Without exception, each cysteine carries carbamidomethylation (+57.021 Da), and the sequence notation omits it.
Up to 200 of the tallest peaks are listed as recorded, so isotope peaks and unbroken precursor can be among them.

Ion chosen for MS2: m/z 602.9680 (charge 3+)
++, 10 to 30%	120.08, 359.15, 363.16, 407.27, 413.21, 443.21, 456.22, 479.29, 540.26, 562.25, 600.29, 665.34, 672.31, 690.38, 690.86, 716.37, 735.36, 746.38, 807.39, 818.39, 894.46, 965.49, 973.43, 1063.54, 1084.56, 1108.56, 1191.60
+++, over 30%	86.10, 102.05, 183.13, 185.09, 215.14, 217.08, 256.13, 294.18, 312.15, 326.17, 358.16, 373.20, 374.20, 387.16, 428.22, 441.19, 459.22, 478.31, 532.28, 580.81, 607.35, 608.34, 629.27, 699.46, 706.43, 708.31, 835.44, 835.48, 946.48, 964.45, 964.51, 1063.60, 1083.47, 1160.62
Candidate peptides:
* EISESTPVEEVEALFK, probability 0.99
Theoretical neutral mass: 1805.8935 Da
Bonds covered: 10 of 15
Order not fixed by the main ion series: E1-E4, S5-T6, F15-K16
Ions assigned:
580.81,y10++
964.51,y8+
532.28,y9++
294.18,y2+
86.10,Imm-L/I
607.35,y5+
1160.62,y10+
478.31,y4+
215.14,a2+
946.48,y8-H2O+
706.43,y6+
835.48,y7+
629.27,b6-H2O+
459.22,b4+
1063.60,y9+
1083.47,b10-H2O+
312.15,b3-H2O+
407.27,y3+

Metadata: This one is from Homo sapiens. Shotgun proteome profiling of a human induced pluripotent stem cell line using a long monolithic silica C18 column without prefractionation. Replicate injections were measured to build a protein database; no experimental comparison is designed. Experimental condition: material: induced pluripotent stem cells; strain: 32R1-P32. For digestion, trypsin was used. MS/MS acquired on TripleTOF 5600.